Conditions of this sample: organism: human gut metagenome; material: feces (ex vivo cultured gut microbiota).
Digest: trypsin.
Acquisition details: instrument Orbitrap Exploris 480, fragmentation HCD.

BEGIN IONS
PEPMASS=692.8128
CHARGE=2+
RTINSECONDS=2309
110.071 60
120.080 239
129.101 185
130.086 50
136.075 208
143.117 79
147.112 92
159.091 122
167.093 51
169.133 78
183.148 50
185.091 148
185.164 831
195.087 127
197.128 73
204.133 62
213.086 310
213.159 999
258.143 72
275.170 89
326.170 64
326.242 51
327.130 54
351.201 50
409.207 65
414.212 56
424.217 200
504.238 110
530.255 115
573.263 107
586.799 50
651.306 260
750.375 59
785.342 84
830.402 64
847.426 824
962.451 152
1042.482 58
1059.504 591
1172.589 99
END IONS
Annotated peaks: 147.112 y(1) +K, 204.133 y(2) +G, 351.201 y(3) +F, 195.087 b(2) +GH, 129.101 y(1)-18, 130.086 y(1)-17, 167.093 a(2), 110.071 imm H, 120.080 imm F, 136.075 imm Y
Putative IDs:
1. GHDYFDEGLFGK [60%]